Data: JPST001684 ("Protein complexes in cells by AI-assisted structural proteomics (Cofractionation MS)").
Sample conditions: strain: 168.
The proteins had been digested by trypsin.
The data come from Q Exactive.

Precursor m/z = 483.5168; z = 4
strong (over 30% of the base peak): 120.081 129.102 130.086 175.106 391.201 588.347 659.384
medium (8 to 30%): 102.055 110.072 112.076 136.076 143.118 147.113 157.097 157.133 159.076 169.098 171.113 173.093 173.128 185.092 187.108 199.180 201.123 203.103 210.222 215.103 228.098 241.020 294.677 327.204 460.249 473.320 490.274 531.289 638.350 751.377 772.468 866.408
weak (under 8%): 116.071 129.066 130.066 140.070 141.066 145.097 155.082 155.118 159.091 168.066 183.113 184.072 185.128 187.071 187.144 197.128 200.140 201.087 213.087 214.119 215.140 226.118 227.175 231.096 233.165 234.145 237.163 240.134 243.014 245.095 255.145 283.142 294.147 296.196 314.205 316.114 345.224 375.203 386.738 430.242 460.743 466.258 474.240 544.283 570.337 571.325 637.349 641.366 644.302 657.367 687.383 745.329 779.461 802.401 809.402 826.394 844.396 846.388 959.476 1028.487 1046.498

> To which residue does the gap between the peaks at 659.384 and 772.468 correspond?
That is a gap of 113.084, so it matches leucine or isoleucine (L/I) (residue mass 113.084).

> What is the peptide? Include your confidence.
TTAEKDEALSLIAN[Deamidated]GLRK
Confidence: near certain

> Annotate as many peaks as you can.
102.055 → imm E
129.102 → y1-H2O
130.086 → y1-NH3
147.113 → y1
175.106 → a2
185.092 → b2-H2O
200.140 → y3-NH3++
203.103 → b2
237.163 → y4++
294.677 → y5++
296.196 → int LSL-H2O
314.205 → int LSL
316.114 → int DEA
386.738 → y7++
473.320 → y4
571.325 → y5-NH3
588.347 → y5
659.384 → y6
772.468 → y7
846.388 → b8
959.476 → b9
1028.487 → b10-H2O
1046.498 → b10

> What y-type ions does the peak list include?
y1, y4, y5, y6 and y7.

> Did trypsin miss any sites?
2 skipped, after K5 and R17.